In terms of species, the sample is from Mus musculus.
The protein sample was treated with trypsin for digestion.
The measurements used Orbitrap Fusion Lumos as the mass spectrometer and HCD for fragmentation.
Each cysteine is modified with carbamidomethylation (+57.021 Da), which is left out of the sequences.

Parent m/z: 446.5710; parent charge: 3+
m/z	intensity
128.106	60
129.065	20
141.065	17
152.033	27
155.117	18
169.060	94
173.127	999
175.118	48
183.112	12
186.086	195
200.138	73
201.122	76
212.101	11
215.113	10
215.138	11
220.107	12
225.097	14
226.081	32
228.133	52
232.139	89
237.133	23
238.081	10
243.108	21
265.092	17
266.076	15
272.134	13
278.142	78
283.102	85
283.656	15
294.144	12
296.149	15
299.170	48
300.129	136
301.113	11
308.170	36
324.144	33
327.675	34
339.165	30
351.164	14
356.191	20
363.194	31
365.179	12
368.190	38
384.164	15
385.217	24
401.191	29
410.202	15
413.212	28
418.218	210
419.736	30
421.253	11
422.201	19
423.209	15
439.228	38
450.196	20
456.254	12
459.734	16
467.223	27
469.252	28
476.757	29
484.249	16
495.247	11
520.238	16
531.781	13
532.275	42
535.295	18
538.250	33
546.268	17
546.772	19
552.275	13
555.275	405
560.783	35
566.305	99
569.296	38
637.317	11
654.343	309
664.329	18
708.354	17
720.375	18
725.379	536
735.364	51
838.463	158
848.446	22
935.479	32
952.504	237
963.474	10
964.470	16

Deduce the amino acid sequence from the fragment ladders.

With a charge of 3+, the precursor at m/z 446.5710 amounts to 1336.691 Da as a neutral molecule.

y ions read from the C-terminal end; the starting point is water plus a proton (19.018):
y1 175.118: +156.100 = R
y2 232.139: +57.021 = G
y3 418.218: +186.079 = W
y4 555.275: +137.057 = H
y5 654.343: +99.068 = V
y6 725.379: +71.036 = A
y7 838.463: +113.084 = L/I
y8 952.504: +114.041 = N
What remains between the final y ion and the whole peptide (MH+)? 385.19 = residues left unassigned

Sequence with mass gaps: <385.19>NLAVHWGR. L = Leu or Ile.

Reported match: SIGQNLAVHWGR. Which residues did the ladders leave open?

SIGQ weighs 385.196, for the gap of 385.19.
Its calculated mass is 1336.700 Da, and the precursor gives 1336.691.

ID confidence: 0.99
Identified fragments: a2 at 173.13, y6 at 725.38, y4 at 555.28, y5 at 654.34, y8 at 952.50, y3 at 418.22, internal-GQ at 186.09, y7 at 838.46, internal-GQN at 300.13, y2 at 232.14, y4^2 at 278.14, b2 at 201.12, internal-NL-CO at 200.14, internal-NL at 228.13, internal-IGQ at 299.17, y1 at 175.12, y9-NH3^2 at 532.28, b4-H2O at 368.19, y10^2 at 569.30, internal-AVH at 308.17, y10-NH3^2 at 560.78, y5^2 at 327.68, y4-NH3 at 538.25, internal-HW at 324.14, y8-NH3 at 935.48, y6^2 at 363.19, y7^2 at 419.74, y3-NH3 at 401.19, y8^2 at 476.76, internal-IGQN at 413.21, internal-VH at 237.13, internal-QN at 243.11, internal-QNL at 356.19, y6-NH3 at 708.35, internal-VHW at 423.21, internal-HW-CO at 296.15, b2-H2O at 183.11, y5-NH3 at 637.32, internal-LAVH at 421.25, y2-NH3 at 215.11